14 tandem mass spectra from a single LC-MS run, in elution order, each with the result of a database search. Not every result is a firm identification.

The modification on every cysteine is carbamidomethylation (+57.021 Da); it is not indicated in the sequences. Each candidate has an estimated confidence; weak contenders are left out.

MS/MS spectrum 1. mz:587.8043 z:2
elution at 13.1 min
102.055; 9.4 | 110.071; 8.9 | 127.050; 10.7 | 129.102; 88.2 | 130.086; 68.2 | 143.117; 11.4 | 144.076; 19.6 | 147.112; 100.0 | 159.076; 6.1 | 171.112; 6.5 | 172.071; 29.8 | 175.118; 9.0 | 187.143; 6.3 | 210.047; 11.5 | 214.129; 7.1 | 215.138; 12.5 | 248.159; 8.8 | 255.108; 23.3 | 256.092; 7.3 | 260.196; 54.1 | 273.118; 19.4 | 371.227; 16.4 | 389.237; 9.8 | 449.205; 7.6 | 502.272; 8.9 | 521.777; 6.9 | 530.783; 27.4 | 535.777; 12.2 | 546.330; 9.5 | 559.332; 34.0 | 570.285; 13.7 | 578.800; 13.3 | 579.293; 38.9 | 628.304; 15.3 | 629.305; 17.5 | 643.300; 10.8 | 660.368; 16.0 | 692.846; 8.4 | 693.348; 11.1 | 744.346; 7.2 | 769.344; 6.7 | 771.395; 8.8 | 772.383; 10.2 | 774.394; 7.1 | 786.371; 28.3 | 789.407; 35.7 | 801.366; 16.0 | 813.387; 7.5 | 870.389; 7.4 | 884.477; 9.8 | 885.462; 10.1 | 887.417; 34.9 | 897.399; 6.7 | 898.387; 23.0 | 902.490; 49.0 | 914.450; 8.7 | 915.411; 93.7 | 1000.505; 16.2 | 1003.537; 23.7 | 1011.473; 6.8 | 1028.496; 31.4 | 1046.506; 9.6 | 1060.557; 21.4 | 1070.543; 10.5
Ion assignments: none made
Candidate sequences: no peptide assigned

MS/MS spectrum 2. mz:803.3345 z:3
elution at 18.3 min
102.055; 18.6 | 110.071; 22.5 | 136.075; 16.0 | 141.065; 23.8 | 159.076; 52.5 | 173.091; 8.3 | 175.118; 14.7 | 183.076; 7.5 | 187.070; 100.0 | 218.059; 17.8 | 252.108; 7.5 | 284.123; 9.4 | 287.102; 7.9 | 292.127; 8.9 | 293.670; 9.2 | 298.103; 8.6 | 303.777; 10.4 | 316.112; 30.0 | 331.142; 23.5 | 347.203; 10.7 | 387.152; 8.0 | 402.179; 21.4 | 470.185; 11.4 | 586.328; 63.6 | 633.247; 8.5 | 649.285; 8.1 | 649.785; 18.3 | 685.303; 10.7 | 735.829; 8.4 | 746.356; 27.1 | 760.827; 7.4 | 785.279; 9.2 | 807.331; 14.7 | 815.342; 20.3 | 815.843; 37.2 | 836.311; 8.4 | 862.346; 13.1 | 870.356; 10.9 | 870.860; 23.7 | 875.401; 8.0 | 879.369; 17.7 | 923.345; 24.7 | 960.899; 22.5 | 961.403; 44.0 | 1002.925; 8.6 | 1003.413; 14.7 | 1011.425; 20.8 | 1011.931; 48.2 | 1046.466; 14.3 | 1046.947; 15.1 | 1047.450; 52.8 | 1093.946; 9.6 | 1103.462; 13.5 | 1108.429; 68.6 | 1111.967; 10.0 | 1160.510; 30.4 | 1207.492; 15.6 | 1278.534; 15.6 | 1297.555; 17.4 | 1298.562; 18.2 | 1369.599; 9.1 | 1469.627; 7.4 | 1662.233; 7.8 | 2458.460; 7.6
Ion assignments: none made
Candidate sequences: none found

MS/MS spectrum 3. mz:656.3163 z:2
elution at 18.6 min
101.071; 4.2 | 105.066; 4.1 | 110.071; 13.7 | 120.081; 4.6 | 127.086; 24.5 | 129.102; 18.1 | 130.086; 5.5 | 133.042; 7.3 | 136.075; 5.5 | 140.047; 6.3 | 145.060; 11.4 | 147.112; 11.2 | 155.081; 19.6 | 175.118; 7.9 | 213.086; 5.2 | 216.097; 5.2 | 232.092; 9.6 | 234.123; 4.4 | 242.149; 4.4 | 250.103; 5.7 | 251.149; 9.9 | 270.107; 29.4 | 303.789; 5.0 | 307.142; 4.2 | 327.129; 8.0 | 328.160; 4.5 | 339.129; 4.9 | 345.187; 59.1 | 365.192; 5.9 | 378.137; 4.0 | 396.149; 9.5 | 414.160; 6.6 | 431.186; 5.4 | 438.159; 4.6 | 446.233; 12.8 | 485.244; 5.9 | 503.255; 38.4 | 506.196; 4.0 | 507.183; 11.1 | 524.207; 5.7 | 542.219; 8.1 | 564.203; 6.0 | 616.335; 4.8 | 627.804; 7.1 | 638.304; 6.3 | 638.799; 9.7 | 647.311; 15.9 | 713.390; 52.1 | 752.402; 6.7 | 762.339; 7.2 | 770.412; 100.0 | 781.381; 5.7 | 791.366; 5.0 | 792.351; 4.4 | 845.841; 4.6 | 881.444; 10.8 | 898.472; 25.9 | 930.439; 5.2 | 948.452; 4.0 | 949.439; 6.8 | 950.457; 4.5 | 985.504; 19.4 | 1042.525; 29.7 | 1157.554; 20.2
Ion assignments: y(1) = 175.118 | y(3) = 345.187 | y(4) = 446.233 | y(5) = 503.255 | y(6) = 616.335 | y(7) = 713.390 | y(8) = 770.412 | y(9) = 898.472 | y(10) = 985.504 | y(11) = 1042.525 | y(12) = 1157.554 | y(13)++ = 627.804 | b(2) = 155.081 | b(3) = 270.107 | b(4) = 327.129 | b(5) = 414.160 | b(6) = 542.219 | y(3)-NH3 = 328.160 | y(5)-H2O = 485.244 | y(8)-H2O = 752.402 | y(9)-NH3 = 881.444 | b(5)-H2O = 396.149 | b(6)-H2O = 524.207 | b(9)-H2O = 791.366 | b(9)-NH3 = 792.351 | b(11)-H2O = 949.439 | a(2) = 127.086 | precursor-H2O++ = 647.311 | internal GS = 145.060 | internal PD = 213.086 | internal SQ = 216.097 | imm. Q = 101.071
Candidate sequences: {"GPDGSQGPLGTP(ox)GR": 0.75, "anything else": 0.25}

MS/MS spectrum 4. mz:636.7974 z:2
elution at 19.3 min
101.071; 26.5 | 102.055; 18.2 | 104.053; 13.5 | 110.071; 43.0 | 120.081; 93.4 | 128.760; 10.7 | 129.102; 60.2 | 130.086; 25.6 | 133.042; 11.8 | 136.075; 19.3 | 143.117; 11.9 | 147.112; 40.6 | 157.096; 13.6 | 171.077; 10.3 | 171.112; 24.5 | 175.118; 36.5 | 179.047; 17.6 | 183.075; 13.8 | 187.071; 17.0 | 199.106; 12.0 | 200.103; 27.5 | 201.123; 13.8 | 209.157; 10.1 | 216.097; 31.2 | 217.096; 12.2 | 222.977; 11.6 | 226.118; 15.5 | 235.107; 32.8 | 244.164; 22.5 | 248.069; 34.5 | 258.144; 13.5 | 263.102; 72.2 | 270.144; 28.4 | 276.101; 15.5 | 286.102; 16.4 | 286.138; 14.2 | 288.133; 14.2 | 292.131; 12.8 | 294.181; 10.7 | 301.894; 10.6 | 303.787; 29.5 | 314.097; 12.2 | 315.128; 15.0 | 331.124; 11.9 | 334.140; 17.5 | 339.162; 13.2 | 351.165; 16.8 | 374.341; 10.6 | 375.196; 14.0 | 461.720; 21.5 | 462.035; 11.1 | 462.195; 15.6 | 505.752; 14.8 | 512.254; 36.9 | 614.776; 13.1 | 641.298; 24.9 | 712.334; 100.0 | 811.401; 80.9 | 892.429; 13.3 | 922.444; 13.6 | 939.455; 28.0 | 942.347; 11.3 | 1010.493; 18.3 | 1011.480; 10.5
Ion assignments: y(1) = 175.118 | y(3) = 375.196 | y(4) = 512.254 | y(5) = 641.298 | y(6) = 712.334 | y(7) = 811.401 | y(8) = 939.455 | y(9) = 1010.493 | y(9)++ = 505.752 | b(2) = 263.102 | b(3) = 334.140 | b(4) = 462.195 | y(8)-NH3++ = 461.720 | a(2) = 235.107 | internal VA-CO = 143.117 | internal VA = 171.112 | internal DA = 187.071 | internal AQ = 200.103 | internal DAQ = 315.128 | imm. Q = 101.071 | imm. E = 102.055 | imm. H = 110.071 | imm. F = 120.081
Candidate sequences: {"FDAQVAEHAER": 0.99}

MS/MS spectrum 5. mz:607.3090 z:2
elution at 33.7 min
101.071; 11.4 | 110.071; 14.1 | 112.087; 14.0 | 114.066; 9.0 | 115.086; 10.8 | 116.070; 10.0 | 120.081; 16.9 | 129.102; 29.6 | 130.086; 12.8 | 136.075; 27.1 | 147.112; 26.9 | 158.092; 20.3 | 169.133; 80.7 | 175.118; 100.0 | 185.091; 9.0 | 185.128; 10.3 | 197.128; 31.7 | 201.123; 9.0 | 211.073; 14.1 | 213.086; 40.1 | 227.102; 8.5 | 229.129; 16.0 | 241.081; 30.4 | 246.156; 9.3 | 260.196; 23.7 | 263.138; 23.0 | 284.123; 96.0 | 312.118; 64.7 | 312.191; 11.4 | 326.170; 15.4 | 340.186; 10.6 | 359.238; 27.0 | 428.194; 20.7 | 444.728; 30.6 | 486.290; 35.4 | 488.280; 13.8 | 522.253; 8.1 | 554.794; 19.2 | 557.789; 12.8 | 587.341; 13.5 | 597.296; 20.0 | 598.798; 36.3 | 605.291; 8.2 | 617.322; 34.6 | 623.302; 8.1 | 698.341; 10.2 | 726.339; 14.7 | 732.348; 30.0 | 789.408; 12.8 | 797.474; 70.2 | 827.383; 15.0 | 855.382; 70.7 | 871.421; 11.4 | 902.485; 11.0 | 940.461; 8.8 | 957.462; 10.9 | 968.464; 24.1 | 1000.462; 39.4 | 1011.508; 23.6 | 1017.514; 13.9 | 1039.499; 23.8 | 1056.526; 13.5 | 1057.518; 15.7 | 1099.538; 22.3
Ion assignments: y(1) = 175.118 | y(2) = 246.156 | y(3) = 359.238 | y(4) = 488.280 | y(5) = 617.322 | y(6) = 732.348 | y(7)++ = 444.728 | b(2) = 197.128 | b(3) = 326.170 | b(5) = 597.296 | b(6) = 726.339 | b(7) = 855.382 | b(7)++ = 428.194 | b(8) = 968.464 | b(9) = 1039.499 | y(1)-NH3 = 158.092 | y(2)-NH3 = 229.129 | y(7)-NH3 = 871.421 | y(8)-NH3 = 1000.462 | y(9)-NH3 = 1099.538 | a(2) = 169.133 | a(6) = 698.341 | a(7) = 827.383 | a(9) = 1011.508 | precursor-NH3++ = 598.798 | internal IA = 185.128 | imm. R-NH3 = 112.087
Candidate sequences: {"PVERDEEIAR": 0.99}

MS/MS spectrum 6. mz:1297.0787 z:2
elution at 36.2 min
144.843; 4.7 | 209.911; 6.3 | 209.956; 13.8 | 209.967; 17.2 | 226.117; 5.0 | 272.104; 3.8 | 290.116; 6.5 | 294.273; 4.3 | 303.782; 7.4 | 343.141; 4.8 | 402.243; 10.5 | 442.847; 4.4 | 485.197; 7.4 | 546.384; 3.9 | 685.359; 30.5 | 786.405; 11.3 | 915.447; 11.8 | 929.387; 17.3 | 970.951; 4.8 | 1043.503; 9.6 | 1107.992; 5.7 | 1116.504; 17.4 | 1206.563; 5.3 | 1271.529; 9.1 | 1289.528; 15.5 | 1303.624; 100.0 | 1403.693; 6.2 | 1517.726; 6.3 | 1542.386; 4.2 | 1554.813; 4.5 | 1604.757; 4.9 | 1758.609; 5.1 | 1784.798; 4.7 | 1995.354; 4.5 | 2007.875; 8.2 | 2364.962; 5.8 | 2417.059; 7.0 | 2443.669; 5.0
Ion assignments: y(3) = 402.243 | y(6) = 685.359 | y(7) = 786.405 | y(8) = 915.447 | y(9) = 1043.503 | y(10) = 1206.563 | y(11) = 1303.624 | y(21)++ = 1116.504 | b(3) = 290.116 | b(14) = 1289.528 | y(21)-NH3++ = 1107.992 | b(3)-H2O = 272.104 | b(4)-H2O = 343.141 | b(14)-H2O = 1271.529 | internal PQ = 226.117 | internal PQGSD = 485.197
Candidate sequences: {"MGTAPQGSDGSSNVPYQETPADQVR selected as M+1": 0.85, "anything else": 0.15}

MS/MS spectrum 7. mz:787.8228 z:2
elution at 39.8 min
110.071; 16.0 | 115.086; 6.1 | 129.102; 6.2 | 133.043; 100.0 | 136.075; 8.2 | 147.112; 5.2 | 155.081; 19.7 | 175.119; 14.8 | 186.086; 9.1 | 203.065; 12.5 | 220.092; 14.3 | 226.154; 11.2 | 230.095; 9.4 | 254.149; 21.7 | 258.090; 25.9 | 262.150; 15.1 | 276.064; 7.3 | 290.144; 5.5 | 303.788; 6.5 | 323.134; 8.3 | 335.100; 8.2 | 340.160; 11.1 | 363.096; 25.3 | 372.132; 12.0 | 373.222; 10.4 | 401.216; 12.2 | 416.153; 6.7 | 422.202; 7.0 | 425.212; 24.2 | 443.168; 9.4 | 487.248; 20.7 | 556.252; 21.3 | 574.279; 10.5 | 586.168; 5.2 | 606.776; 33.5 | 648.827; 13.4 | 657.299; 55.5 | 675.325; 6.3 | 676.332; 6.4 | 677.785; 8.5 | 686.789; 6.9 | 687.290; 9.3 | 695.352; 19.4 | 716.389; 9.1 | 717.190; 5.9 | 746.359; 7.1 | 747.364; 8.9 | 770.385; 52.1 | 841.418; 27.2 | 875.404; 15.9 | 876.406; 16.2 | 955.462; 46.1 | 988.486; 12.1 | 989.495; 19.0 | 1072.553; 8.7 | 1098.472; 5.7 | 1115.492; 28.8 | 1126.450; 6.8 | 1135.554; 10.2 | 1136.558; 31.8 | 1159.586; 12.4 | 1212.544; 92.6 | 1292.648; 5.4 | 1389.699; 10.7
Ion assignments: none made
Candidate sequences: none found

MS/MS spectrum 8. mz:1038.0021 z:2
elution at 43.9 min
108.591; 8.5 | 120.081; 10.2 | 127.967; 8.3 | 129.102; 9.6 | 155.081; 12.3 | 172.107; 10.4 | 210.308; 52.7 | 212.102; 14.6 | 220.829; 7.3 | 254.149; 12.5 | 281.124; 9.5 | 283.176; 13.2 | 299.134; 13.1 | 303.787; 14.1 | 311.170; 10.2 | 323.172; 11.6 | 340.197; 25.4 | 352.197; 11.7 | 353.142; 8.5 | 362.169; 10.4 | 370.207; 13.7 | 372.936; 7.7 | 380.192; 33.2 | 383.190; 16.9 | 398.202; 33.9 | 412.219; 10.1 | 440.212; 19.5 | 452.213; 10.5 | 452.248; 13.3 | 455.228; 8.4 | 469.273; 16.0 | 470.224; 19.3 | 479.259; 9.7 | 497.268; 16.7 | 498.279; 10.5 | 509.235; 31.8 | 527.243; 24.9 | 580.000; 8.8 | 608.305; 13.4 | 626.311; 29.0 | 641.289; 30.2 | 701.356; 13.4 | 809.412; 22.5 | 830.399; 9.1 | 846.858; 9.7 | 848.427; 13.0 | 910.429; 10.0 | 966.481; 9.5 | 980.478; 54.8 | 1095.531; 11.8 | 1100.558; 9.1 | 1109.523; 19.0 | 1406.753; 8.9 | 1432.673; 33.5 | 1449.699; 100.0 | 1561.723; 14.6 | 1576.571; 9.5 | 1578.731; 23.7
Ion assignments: y(5) = 641.289 | y(8) = 980.478 | y(9) = 1109.523 | y(13) = 1449.699 | y(14) = 1578.731 | b(5) = 398.202 | b(6) = 497.268 | b(7) = 626.311 | b(11) = 966.481 | b(12) = 1095.531 | y(13)-NH3 = 1432.673 | y(14)-NH3 = 1561.723 | y(15)-H2O++ = 830.399 | b(4)-H2O = 323.172 | b(5)-H2O = 380.192 | b(6)-H2O = 479.259 | b(7)-H2O = 608.305 | a(5) = 370.207 | a(6) = 469.273 | internal GP = 155.081 | internal PN = 212.102 | internal PGV = 254.149 | internal SGPG = 299.134 | internal GPGV = 311.170 | internal PNK = 340.197 | internal PTY = 362.169 | internal PGVE = 383.190 | internal VEPN = 440.212 | internal PSGVE = 470.224 | internal PTYF = 509.235 | internal PNKPTY = 701.356 | imm. F = 120.081
Candidate sequences: {"VSGPGVEPSGVEPNKPTYFN": 0.90}

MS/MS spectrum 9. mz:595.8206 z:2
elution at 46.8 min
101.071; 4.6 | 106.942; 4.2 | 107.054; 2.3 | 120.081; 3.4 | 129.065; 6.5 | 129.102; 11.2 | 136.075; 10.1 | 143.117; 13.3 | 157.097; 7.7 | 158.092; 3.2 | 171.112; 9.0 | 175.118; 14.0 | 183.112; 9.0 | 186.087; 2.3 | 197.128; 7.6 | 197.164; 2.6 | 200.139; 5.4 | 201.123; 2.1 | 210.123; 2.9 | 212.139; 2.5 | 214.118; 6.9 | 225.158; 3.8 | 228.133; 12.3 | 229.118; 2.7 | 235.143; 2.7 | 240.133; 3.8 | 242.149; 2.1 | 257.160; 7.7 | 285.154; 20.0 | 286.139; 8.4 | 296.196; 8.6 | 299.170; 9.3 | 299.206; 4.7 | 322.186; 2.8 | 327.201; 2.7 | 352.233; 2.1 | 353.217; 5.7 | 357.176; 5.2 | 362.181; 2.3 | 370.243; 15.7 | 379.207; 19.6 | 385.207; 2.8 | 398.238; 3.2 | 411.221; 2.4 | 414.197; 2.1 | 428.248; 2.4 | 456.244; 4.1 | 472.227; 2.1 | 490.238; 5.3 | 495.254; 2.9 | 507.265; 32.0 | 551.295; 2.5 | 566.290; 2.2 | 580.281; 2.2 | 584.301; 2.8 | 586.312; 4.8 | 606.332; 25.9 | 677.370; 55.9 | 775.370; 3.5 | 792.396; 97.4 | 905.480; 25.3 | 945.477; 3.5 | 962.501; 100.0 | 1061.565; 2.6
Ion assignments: y(1) = 175.118 | y(5) = 606.332 | y(6) = 677.370 | y(7) = 792.396 | y(8) = 905.480 | y(9) = 962.501 | b(2) = 228.133 | b(3) = 285.154 | b(4) = 398.238 | b(6) = 584.301 | y(1)-NH3 = 158.092 | y(7)-NH3 = 775.370 | y(9)-NH3 = 945.477 | b(2)-H2O = 210.123 | b(5)-H2O = 495.254 | b(6)-H2O = 566.290 | a(2) = 200.139 | a(3) = 257.160 | a(4) = 370.243 | precursor-H2O++ = 586.312 | internal GL-CO = 143.117 | internal GL = 171.112 | internal LD-CO = 201.123 | internal LD = 229.118 | internal GLD = 286.139 | internal GLDA = 357.176
Candidate sequences: {"LNGLDARSSTR selected as M+1": 0.75, "anything else": 0.25}

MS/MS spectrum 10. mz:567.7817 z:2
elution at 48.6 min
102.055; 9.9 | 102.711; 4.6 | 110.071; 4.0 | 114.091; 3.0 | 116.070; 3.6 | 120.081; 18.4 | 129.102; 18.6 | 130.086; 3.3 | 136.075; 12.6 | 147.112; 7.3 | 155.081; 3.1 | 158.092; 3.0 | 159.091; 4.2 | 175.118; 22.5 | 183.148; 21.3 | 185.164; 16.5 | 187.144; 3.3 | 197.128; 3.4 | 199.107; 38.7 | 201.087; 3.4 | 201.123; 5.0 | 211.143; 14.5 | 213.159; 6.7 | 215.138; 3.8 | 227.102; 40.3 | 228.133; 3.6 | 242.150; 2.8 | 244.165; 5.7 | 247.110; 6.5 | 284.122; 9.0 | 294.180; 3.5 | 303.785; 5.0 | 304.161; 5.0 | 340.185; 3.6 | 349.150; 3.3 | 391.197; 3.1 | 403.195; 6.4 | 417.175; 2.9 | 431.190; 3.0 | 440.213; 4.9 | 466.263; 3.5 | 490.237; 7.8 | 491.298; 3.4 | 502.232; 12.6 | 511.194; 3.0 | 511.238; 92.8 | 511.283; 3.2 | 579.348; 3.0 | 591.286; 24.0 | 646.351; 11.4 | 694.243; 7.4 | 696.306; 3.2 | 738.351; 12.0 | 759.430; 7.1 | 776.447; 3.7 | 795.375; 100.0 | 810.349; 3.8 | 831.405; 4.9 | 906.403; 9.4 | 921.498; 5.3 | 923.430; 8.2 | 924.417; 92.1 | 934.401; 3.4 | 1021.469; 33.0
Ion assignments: y(1) = 175.118 | y(2) = 304.161 | y(3) = 490.237 | y(4) = 591.286 | y(5) = 738.351 | y(6) = 795.375 | y(7) = 924.417 | y(8) = 1021.469 | y(8)++ = 511.238 | b(2) = 211.143 | b(3) = 340.185 | b(7) = 831.405 | y(1)-NH3 = 158.092 | y(7)-H2O = 906.403 | y(8)-H2O++ = 502.232 | a(2) = 183.148 | internal PE-CO = 199.107 | internal PE = 227.102 | internal PEG = 284.122 | internal TWE = 417.175 | internal PEGF = 431.190 | imm. E = 102.055 | imm. F = 120.081 | imm. W = 159.091
Candidate sequences: {"LPEGFTWER": 0.99}

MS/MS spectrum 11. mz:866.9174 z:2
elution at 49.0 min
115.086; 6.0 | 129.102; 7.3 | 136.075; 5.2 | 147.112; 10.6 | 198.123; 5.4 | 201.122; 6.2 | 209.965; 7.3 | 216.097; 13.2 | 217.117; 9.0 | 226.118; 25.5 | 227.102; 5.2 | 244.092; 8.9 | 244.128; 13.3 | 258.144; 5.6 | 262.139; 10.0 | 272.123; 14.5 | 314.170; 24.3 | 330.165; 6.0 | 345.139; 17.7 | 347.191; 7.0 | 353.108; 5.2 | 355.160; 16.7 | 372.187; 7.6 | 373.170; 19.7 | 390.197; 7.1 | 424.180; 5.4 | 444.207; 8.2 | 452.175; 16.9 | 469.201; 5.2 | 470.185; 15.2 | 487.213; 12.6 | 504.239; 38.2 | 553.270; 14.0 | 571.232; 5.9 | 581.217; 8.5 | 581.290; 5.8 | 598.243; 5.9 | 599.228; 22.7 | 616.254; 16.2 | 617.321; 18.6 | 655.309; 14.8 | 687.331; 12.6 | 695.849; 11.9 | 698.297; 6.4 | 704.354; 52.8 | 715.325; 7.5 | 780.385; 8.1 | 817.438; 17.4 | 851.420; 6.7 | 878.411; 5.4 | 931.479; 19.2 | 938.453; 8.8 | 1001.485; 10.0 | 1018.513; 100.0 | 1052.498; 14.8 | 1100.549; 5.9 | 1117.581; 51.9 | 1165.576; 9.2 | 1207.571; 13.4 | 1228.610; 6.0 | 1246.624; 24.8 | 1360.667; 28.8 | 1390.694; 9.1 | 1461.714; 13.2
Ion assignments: y(5) = 553.270 | y(7) = 780.385 | y(9) = 1018.513 | y(10) = 1117.581 | y(11) = 1246.624 | b(2) = 227.102 | b(4) = 487.213 | b(5) = 616.254 | b(6) = 715.325 | y(9)-NH3 = 1001.485 | y(10)-NH3 = 1100.549 | y(11)-H2O = 1228.610 | b(4)-H2O = 469.201 | b(5)-H2O = 598.243 | a(6) = 687.331 | internal GTG = 216.097 | imm. Y = 136.075
Candidate sequences: {"PEM(ox)LEVHTQVYGTGR": 0.75, "anything else": 0.25}

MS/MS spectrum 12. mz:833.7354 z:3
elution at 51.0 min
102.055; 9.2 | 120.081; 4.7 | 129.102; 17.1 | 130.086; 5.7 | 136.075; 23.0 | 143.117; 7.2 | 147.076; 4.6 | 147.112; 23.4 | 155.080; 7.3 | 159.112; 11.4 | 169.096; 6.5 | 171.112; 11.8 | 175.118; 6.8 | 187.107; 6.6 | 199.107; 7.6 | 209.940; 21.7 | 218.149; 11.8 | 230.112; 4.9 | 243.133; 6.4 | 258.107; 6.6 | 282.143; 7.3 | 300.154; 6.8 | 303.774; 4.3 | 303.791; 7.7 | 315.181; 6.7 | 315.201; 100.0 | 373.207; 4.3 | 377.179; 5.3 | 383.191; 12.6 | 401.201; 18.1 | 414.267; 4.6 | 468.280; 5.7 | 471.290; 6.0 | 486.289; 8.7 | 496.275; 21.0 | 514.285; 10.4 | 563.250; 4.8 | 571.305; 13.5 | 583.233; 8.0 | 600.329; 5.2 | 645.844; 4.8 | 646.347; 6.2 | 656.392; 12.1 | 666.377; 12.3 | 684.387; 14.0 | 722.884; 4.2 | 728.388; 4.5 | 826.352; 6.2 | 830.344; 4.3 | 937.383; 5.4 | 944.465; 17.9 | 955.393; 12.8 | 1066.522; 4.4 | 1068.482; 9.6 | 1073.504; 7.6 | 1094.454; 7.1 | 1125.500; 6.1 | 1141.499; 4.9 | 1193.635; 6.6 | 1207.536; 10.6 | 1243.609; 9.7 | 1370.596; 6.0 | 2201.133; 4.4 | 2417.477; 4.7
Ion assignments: y(1) = 147.112 | y(2) = 218.149 | y(3) = 315.201 | y(4) = 414.267 | y(5) = 471.290 | y(6) = 600.329 | y(7) = 728.388 | y(9) = 944.465 | y(10) = 1073.504 | y(12) = 1243.609 | b(2) = 187.107 | b(12) = 1141.499 | y(1)-H2O = 129.102 | y(1)-NH3 = 130.086 | b(2)-H2O = 169.096 | a(2) = 159.112 | internal EIG-H2O = 282.143 | internal EIG = 300.154 | internal EGVP = 383.191 | internal PTGPDD = 583.233 | imm. E = 102.055
Candidate sequences: {"SVPTGPDDSGVEIGLESEQEGVPAK selected as M+2": 0.99}

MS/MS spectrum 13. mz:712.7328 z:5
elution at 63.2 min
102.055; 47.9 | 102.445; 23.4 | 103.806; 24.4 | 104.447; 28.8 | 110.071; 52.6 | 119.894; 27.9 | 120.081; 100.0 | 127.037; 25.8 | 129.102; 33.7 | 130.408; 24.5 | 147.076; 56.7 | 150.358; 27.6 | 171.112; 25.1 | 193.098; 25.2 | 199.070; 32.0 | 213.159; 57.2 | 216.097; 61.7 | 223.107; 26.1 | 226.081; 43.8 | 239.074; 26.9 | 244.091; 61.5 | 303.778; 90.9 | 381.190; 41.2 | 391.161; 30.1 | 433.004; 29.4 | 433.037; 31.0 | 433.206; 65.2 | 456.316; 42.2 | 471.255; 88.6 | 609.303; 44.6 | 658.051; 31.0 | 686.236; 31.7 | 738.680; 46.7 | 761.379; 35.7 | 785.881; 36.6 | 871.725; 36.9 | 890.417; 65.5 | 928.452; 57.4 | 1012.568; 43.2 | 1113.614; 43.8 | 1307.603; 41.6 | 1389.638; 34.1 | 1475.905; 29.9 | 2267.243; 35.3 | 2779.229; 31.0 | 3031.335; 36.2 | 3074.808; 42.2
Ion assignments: y(6) = 761.379 | y(6)++ = 381.190 | y(7) = 890.417 | y(13)++ = 785.881 | y(16)++ = 928.452 | y(23)+++ = 871.725 | b(2) = 244.091 | b(3) = 391.161 | y(1)-H2O = 129.102 | b(2)-H2O = 226.081 | a(2) = 216.097 | imm. E = 102.055 | imm. H = 110.071 | imm. F = 120.081
Candidate sequences: {"NEFGTFLHPESSPEMGDIHVTETIEDIDRDK selected as M+1": 0.60, "anything else": 0.40}

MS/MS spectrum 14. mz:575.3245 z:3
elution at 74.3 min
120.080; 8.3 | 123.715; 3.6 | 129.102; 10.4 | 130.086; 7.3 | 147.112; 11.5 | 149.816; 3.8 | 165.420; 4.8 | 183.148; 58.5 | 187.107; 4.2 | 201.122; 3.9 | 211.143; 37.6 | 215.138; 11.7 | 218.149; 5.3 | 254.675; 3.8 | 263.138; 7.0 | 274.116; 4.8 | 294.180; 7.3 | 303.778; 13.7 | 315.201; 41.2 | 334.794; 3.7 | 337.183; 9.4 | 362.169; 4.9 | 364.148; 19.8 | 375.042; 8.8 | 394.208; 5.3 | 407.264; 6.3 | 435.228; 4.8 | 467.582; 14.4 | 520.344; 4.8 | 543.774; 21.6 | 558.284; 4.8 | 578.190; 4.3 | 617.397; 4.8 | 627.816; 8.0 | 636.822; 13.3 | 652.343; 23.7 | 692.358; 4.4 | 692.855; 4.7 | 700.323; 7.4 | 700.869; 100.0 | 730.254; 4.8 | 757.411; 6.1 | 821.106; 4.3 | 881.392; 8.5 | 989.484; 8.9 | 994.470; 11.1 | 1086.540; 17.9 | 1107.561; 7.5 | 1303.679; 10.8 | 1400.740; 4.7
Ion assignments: y(1) = 147.112 | y(2) = 218.149 | y(3) = 315.201 | y(9) = 881.392 | y(10) = 994.470 | y(11) = 1107.561 | y(13) = 1303.679 | y(13)++ = 652.343 | y(14) = 1400.740 | y(14)++ = 700.869 | y(14)+++ = 467.582 | y(15)++ = 757.411 | b(2) = 211.143 | b(6) = 617.397 | y(1)-H2O = 129.102 | y(1)-NH3 = 130.086 | y(2)-NH3 = 201.122 | y(14)-NH3++ = 692.358 | a(2) = 183.148 | internal PPV = 294.180 | internal LPPV = 407.264 | internal PPVIL = 520.344 | y(14)-NH3++ iso1 = 692.855
Candidate sequences: {"LPLPPVILGSLGDDPAK with a sodium ion in place of a proton (+21.982 Da) (unlocalised)": 0.90}

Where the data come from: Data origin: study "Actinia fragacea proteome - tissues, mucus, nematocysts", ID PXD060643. This one is from Actinia fragacea. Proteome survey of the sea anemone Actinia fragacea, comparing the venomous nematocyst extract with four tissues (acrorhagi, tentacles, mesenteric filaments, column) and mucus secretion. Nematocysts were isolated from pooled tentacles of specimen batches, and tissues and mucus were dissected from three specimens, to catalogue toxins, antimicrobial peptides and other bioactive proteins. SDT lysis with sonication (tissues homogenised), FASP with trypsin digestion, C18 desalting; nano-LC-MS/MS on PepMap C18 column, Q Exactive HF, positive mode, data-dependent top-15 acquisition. Recorded for this sample: extract: SDT buffer protein extract, trypsin digest. The digestion used trypsin. MS/MS on Q Exactive HF, fragmentation by HCD.